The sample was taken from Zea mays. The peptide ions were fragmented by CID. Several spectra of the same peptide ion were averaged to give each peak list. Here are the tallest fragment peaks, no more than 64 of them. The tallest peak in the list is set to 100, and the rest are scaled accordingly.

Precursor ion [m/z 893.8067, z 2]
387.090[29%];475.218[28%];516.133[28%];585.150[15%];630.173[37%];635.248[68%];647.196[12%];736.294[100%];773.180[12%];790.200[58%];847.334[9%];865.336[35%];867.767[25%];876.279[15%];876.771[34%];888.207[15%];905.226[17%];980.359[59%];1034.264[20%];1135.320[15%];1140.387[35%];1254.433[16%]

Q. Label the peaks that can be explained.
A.
475.218,y4
635.248,y5
736.294,y6
865.336,y7
980.359,y8
1140.387,y9
1254.433,y10
647.196,b5
387.090,b3-NH3
516.133,b4-NH3
630.173,b5-NH3
790.200,b6-NH3
905.226,b7-NH3
1034.264,b8-NH3
1135.320,b9-NH3

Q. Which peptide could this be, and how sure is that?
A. QC[Carbamidomethyl]DENC[Carbamidomethyl]DETC[Carbamidomethyl]DNAR
Assignment confidence: 0.99

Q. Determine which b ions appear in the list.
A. b5.

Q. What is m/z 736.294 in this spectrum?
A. The peak at m/z 736.294 is the ion y6, which here means the last 6 residues (TCDNAR), charge 1+.

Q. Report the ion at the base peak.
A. The peak at m/z 736.294 is assigned to y6, which represents the last 6 residues (TCDNAR), charge 1+.